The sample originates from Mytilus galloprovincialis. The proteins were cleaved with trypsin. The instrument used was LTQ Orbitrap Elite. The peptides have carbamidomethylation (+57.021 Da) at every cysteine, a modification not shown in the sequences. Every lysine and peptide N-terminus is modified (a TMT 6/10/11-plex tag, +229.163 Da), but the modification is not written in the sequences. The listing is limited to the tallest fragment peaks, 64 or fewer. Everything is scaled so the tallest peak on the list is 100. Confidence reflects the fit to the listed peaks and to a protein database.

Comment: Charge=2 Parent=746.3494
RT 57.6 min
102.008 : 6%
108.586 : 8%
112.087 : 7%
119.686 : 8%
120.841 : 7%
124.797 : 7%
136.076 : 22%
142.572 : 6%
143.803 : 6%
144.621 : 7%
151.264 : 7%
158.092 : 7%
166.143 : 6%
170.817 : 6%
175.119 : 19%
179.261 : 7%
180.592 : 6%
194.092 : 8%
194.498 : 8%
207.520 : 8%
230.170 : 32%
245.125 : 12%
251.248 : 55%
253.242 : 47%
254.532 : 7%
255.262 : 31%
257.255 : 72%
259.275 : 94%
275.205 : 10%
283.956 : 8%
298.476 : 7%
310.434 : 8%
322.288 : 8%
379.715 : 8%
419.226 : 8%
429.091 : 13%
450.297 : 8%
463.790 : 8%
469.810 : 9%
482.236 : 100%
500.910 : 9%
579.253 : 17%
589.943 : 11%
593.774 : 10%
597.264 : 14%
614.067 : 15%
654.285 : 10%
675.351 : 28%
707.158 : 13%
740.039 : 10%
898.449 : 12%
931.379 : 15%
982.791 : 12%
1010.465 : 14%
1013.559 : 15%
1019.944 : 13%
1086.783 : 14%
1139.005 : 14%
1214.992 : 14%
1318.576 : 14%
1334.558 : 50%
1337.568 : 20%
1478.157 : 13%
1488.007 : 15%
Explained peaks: 112.087: imm(R-NH3), 136.076: imm(Y), 158.092: y(1)-NH3, 175.119: y(1), 230.170: intact tag, 245.125: y(2)-NH3, 482.236: y(4), 579.253: y(5)-H2O, 597.264: y(5), 654.285: y(6), 675.351: b(4), 1010.465: b(7)
Putative peptide: TETNYGN(deam)GYSR, secure
Mods: deamidation on N7; Molecular formula: C60[13C]4H95N16[15N]O24; Calculated mass: 1490.6840 Da; Matched intensity: 26%; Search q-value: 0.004; Source protein: Putative C1q domain containing protein MgC1q44 (MgC1q44, F0V481)